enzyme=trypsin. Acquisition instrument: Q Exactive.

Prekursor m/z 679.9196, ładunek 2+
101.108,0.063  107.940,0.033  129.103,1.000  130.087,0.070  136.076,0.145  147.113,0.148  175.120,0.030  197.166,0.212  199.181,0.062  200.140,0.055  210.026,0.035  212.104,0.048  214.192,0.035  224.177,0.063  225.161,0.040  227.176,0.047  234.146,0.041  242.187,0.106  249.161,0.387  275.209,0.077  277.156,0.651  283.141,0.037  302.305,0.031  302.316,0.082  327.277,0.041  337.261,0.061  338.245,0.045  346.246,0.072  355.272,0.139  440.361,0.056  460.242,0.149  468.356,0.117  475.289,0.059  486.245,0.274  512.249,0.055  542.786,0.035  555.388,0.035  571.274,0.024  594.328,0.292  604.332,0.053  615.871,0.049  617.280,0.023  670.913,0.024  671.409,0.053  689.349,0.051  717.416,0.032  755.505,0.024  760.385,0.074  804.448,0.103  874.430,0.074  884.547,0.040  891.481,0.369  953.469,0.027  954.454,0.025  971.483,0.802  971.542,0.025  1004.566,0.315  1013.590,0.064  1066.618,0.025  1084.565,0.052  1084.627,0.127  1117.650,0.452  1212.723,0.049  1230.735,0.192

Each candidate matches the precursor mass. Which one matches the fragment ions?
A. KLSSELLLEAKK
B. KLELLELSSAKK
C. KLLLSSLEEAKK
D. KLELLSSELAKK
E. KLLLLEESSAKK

Select C (KLLLSSLEEAKK). b and y ion matches: 12 for A, 10 for B, 21 for C, 10 for D and 14 for E.

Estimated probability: 99%
Assigned peaks: 147.113 -> y1, 275.209 -> y2, 346.246 -> y3, 475.289 -> y4, 604.332 -> y5, 717.416 -> y6, 804.448 -> y7, 891.481 -> y8, 1004.566 -> y9, 1117.650 -> y10, 1230.735 -> y11, 615.871 -> y11 2+, 242.187 -> b2, 355.272 -> b3, 468.356 -> b4, 555.388 -> b5, 755.505 -> b7, 884.547 -> b8, 1013.590 -> b9, 1084.627 -> b10, 1212.723 -> b11, 129.103 -> y1-H2O, 130.087 -> y1-NH3, 224.177 -> b2-H2O, 225.161 -> b2-NH3, 337.261 -> b3-H2O, 338.245 -> b3-NH3, 1066.618 -> b10-H2O, 101.108 -> a1, 214.192 -> a2, 327.277 -> a3, 440.361 -> a4, 670.913 -> precursor-H2O 2+, 671.409 -> precursor-NH3 2+